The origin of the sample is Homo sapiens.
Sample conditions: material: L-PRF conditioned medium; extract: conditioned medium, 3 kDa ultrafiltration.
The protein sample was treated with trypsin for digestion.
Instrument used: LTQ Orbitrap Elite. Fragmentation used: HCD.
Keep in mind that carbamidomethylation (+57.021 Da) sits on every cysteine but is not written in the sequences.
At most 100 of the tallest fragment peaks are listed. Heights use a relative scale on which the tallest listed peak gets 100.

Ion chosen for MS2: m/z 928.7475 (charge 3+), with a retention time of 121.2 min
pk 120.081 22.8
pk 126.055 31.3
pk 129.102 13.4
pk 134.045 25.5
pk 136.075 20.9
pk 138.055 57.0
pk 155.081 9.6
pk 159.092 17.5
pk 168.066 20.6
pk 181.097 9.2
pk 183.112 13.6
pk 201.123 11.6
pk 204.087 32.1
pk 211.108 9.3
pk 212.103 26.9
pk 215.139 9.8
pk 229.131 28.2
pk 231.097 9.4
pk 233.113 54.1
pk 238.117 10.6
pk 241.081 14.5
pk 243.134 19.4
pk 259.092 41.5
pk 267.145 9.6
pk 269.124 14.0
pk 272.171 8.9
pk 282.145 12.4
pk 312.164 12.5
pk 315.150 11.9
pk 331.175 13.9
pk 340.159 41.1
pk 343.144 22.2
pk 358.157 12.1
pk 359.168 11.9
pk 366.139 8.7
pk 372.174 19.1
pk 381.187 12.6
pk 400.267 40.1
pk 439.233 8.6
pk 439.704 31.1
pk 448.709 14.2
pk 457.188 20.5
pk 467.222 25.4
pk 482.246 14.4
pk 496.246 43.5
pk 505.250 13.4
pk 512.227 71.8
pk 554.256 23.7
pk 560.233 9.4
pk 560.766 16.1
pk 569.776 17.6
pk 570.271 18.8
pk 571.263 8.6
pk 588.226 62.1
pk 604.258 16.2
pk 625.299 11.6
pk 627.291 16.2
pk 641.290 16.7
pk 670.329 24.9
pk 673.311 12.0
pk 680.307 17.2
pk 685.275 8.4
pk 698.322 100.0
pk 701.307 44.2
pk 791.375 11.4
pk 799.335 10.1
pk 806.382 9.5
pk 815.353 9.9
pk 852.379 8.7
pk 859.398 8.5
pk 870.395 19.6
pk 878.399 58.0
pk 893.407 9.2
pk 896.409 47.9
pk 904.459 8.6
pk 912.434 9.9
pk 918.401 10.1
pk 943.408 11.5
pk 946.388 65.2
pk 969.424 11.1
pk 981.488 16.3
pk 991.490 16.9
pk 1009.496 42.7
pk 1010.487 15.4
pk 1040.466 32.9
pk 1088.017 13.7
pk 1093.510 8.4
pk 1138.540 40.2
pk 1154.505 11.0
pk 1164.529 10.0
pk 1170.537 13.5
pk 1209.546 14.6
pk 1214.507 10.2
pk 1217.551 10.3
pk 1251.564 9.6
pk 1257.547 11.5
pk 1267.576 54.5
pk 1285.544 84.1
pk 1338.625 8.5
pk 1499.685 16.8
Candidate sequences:
1) GGMPGGMPGGFPGGGAPPSGGASSGPTIEEVD: 90%
Elemental formula: C117H178N32O43S2
Intensity explained: 20%
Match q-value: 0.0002
Taxon: Homo sapiens
Measured neutral mass: 2783.221 Da
Identified fragments: 120.081 -> immonium F, 134.045 -> y(1), 233.113 -> y(2), 315.150 -> a(4), 343.144 -> b(4), 457.188 -> b(6), 560.233 -> a(7), 588.226 -> b(7), 685.275 -> b(8), 859.398 -> y(8), 918.401 -> a(11), 946.388 -> b(11), 1214.507 -> b(15), 1257.547 -> a(16), 1285.544 -> b(16), 1499.685 -> y(16)